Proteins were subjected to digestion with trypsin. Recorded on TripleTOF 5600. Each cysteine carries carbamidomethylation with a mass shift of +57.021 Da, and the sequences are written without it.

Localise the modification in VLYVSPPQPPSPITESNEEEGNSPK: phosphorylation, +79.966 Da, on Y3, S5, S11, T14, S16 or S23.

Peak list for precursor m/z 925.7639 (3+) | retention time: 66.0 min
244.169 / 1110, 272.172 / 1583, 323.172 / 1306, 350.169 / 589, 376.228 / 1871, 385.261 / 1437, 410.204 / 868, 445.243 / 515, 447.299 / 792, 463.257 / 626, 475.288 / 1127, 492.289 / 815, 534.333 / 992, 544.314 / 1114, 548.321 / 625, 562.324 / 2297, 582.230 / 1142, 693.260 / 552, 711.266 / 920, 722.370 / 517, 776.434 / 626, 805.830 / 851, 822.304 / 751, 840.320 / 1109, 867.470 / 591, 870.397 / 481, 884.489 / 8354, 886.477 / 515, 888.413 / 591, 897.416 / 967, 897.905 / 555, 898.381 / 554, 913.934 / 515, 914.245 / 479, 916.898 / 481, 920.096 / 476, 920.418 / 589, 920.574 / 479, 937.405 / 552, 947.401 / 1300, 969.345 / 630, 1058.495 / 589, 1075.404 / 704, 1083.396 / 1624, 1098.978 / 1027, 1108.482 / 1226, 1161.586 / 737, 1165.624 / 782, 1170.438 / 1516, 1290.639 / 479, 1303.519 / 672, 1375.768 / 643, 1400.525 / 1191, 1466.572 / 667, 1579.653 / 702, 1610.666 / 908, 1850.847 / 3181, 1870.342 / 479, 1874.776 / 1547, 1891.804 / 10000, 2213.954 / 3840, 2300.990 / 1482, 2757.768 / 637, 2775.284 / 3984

It sits on S23: VLYVSPPQPPSPITESNEEEGNS[Phospho]PK. For y5 at 582.230, y7 at 840.320 and y9 at 1083.396, S23 gives a match and placement on S16 gives none. The signal assigned to y5 at 582.230, y9 at 1083.396 and y10 at 1170.438 is compatible with S23 and not with T14. y9 at 1083.396, y10 at 1170.438 and y12 at 1400.525 will fit S23 but will not fit S11.

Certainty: secure
Ion assignments: 1891.804 (y17) | 884.489 (b8) | 2775.284 (parent) | 2213.954 (y20) | 562.324 (b5) | 376.228 (b3) | 1083.396 (y9) | 1874.776 (y17-NH3) | 1170.438 (y10) | 2300.990 (y21) | 323.172 (int PPQ) | 1400.525 (y12) | 582.230 (y5) | 475.288 (b4) | 544.314 (b5-H2O) | 244.169 (y2) | 840.320 (y7) | 1098.978 (y20-NH3++) | 534.333 (a5) | 897.416 (y17-H3PO4++) | 711.266 (y6) | 1610.666 (y14) | 410.204 (int SPPQ) | 805.830 (y14++) | 447.299 (a4) | 1165.624 (b11) | 822.304 (y7-H2O) | 1375.768 (b13) | 969.345 (y8) | 463.257 (int LYVS) | 867.470 (b8-NH3) | 350.169 (int YVS) | 1058.495 (y20-H3PO4++) | 693.260 (y6-H2O) | 937.405 (y17-H2O++) | 920.096 (parent-NH3+++)